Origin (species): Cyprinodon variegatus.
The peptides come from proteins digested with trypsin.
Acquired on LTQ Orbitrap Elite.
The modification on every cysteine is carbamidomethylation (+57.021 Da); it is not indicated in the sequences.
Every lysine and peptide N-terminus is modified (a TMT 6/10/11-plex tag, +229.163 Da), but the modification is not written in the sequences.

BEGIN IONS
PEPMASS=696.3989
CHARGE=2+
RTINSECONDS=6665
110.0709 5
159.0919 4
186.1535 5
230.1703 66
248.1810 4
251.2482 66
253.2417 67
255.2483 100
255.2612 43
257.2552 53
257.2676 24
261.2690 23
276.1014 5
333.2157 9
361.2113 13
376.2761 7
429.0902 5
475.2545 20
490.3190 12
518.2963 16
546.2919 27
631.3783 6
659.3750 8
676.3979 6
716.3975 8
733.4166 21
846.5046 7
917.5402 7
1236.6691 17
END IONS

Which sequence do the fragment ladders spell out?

The precursor's neutral mass is 1390.783 Da, given m/z 696.3989 and charge 2+.

From a start of water plus a proton (19.018), the y ions read from the C-terminal end:
y1 376.2761: +357.2583 = K(+229.16)
y? 490.3190: +114.0429 = a gap consistent with N, or G + G
y? 676.3979: +186.0789 = W
y? 733.4166: +57.0187 = G
y? 846.5046: +113.0880 = L/I
y? 917.5402: +71.0356 = A
Interval from the last y ion to the full peptide (MH+): 474.25 = tentatively M + N, after taking off the terminal +229.16, order unknown

Stepping through the b ions from the N-terminus, beginning from a proton (1.007):
b1 361.2113: +360.2040 = M with the terminal +229.16
b2 475.2545: +114.0432 = N
b3 546.2919: +71.0374 = A
b4 659.3750: +113.0831 = L/I
b5 716.3975: +57.0225 = G

Together the steps give MNALGW<gap 114.0429>K, with each open stretch written as its mass. Read L as L or I.

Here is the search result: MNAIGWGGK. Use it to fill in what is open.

GG weighs 114.043, for the gap of 114.0429.
Its calculated mass is 1390.780 Da, and the precursor gives 1390.783.

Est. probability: 99%
Peak annotations: imm(W) 159.0919; intact tag 230.1703; a1 333.2157; b1 361.2113; y1 376.2761; b2 475.2545; y3 490.3190; a3 518.2963; b3 546.2919; a4 631.3783; b4 659.3750; y4 676.3979; b5 716.3975; y5 733.4166; y6 846.5046; y7 917.5402